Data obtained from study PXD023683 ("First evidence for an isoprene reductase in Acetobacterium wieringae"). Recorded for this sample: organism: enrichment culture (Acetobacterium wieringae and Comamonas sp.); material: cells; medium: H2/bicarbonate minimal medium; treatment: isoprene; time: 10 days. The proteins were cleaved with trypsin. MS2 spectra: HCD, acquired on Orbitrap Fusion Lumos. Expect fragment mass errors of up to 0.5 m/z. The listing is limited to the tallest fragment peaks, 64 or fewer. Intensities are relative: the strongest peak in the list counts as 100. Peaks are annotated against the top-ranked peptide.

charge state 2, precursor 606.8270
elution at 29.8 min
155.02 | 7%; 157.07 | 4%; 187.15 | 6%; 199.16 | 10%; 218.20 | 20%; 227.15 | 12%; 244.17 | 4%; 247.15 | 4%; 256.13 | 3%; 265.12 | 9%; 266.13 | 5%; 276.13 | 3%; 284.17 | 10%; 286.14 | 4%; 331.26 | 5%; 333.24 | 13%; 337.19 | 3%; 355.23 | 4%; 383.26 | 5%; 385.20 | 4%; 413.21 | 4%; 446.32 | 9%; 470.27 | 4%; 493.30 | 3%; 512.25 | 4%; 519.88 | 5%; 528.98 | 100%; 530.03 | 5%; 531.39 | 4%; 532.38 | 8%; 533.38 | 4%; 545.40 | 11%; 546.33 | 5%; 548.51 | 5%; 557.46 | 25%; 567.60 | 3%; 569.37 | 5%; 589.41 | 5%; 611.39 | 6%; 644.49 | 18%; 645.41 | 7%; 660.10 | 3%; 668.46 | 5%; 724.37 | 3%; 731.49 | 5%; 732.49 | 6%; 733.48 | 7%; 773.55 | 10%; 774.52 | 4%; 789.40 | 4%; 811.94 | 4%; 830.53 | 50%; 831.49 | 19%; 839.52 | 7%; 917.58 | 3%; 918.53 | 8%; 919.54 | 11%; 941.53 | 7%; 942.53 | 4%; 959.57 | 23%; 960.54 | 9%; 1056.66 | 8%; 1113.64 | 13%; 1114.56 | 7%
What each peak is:
ion	m/z
b2	157.07
y2	218.20
y3	333.24
a4	355.23
b4	383.26
y4	446.32
y10^2+	528.98
y5	545.40
y11^2+	557.46
b6	569.37
y6	644.49
y6 iso1	645.41
b7	668.46
y7	773.55
y7 iso1	774.52
y8	830.53
y8 iso1	831.49
y9-18	941.53
y9	959.57
y9 iso1	960.54
y10	1056.66
y11	1113.64
y11 iso1	1114.56
Potential peptides:
- VGPEGEVVIDAK, 0.99
Precursor error: -0.3 ppm; Cleavages seen: 10 of 11; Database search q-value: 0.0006; Order not fixed by the main ion series: A11-K12